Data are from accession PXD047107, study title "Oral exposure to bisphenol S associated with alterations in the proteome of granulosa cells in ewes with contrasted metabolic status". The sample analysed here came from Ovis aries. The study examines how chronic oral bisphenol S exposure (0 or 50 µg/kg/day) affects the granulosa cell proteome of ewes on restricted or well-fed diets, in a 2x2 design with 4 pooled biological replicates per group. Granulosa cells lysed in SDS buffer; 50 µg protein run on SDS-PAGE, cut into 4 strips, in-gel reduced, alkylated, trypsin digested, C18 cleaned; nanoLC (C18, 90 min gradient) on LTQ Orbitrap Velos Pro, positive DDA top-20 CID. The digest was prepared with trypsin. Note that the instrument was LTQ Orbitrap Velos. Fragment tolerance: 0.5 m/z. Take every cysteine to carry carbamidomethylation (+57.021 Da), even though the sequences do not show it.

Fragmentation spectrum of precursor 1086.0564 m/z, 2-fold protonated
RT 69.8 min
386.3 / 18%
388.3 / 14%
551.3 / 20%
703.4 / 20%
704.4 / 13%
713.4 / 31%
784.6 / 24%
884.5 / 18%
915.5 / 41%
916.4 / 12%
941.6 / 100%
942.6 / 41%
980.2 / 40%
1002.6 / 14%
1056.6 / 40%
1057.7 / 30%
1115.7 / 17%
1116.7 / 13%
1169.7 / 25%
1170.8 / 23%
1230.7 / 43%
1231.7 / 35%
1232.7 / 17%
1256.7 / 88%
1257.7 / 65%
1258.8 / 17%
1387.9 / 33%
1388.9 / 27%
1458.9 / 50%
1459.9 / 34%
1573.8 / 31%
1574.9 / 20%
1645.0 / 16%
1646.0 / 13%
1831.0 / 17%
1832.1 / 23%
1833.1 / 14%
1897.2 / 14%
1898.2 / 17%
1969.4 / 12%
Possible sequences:
#1 IVKGEADAMSLDGGYLYIAGK (prob. 99%)
Modifications: none
Precursor error: +0.1 ppm
Bonds covered: 14 of 20
Protein match: Signal recognition particle receptor subunit beta (JEQ12_001804, A0A836AQP3)
Location: 1081-1101
What each peak is: 388.3 -> y(4), 551.3 -> y(5), 884.5 -> y(8), 941.6 -> y(9), 1056.6 -> y(10), 1169.7 -> y(11), 1256.7 -> y(12), 1387.9 -> y(13), 1458.9 -> y(14), 1573.8 -> y(15), 1645.0 -> y(16), 1831.0 -> y(18), 980.2 -> y(19)++, 713.4 -> b(7), 784.6 -> b(8), 915.5 -> b(9), 1002.6 -> b(10), 1115.7 -> b(11), 1230.7 -> b(12), 1897.2 -> b(18), 916.4 -> b(9) iso1, 942.6 -> y(9) iso1, 1057.7 -> y(10) iso1, 1116.7 -> b(11) iso1, 1170.8 -> y(11) iso1, 1231.7 -> b(12) iso1, 1257.7 -> y(12) iso1, 1388.9 -> y(13) iso1, 1459.9 -> y(14) iso1, 1574.9 -> y(15) iso1, 1646.0 -> y(16) iso1, 1832.1 -> y(18) iso1, 1898.2 -> b(18) iso1